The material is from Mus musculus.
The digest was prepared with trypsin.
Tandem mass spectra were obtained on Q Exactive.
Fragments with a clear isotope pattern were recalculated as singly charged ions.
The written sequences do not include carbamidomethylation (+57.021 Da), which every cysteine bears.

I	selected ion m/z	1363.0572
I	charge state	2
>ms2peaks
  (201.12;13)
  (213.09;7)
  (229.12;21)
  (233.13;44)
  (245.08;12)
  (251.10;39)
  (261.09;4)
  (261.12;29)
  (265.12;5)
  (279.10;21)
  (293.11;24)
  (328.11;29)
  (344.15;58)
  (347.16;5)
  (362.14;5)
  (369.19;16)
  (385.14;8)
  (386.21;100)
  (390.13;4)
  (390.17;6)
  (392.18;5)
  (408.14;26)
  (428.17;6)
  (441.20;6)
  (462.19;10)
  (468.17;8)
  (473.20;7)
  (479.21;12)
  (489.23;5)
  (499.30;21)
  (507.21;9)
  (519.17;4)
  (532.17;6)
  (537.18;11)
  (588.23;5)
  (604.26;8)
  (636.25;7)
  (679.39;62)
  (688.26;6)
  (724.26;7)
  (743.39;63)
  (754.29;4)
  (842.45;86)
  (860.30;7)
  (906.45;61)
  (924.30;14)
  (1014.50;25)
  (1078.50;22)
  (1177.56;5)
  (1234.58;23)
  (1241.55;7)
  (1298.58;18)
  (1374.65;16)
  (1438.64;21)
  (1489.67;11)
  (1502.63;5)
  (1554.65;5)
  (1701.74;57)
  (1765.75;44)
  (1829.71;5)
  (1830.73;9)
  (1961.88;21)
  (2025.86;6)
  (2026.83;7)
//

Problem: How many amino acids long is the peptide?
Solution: Residue count: 23.

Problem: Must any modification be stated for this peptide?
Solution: Yes. Mods: oxidation on M12 and oxidation on M19.

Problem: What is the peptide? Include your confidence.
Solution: VEDYEPYPDDGM[Oxidation]GYGDYPM[Oxidation]LPNR [99%]

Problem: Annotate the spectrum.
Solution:
mz,ion
386.21,y3
842.45,y7-CH4SO
743.39,y6
679.39,y6-CH4SO
906.45,y7
344.15,b3
1765.75,y16-CH4SO
328.11,int. PDD
408.14,int. EDY
1014.50,y9-CH4SO
1234.58,y11-CH4SO
1078.50,y9
229.12,b2
1438.64,y13-CH4SO
499.30,y4
1298.58,y11
369.19,y3-NH3
201.12,a2
479.21,a4
537.18,int. EDYE
507.21,b4
385.14,int. PDDG
636.25,b5
473.20,int. PYPD
1241.55,y10
532.17,int. PDDGM[Oxidation]
2025.86,y18-CH4SO
1177.56,y10-CH4SO
1502.63,y13
588.23,int. PYPDD
390.13,int. EDY-H2O

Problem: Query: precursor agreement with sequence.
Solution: Theory gives m/z 1363.0571; the error is then +0.1 ppm.

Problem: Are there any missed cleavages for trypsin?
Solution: Missed sites: 0.

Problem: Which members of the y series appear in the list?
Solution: y3, y4, y6, y7, y9, y10, y11 and y13.